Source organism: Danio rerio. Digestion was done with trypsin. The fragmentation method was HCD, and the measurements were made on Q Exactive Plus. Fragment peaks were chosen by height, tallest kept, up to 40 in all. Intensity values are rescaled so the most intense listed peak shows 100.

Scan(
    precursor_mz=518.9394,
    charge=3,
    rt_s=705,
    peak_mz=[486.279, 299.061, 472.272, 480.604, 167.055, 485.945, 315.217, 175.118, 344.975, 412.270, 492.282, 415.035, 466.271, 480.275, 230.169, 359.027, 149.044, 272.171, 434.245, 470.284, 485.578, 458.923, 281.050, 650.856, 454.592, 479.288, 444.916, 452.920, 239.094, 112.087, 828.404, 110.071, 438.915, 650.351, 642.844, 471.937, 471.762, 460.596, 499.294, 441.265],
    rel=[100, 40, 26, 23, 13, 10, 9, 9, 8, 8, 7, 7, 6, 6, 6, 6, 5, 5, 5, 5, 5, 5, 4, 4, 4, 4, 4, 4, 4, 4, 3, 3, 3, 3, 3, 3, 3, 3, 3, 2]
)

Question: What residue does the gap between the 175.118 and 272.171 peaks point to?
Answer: The gap amounts to 97.053; the matching residue is proline (P) at residue mass 97.053.

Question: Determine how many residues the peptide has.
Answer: Its length is 8 residues.

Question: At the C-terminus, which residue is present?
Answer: R (arginine).

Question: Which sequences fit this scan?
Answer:
#1 [TMT6plex]-ERS[Phospho]EDK[TMT6plex]PR, confident, 99%

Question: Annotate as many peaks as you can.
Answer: 112.087: immonium R-NH3, 175.118: y1, 230.169: tag ion, 272.171: y2, 315.217: y3++, 471.762: y6-H3PO4++, 486.279: p-H3PO4+++, 828.404: b5-H3PO4

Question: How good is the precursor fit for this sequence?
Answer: With a calculated m/z of 518.9396, the error comes to -0.3 ppm.

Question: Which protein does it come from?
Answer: RNA-binding protein with serine-rich domain 1 (rnps1, Q6PG31), residues 10 to 17.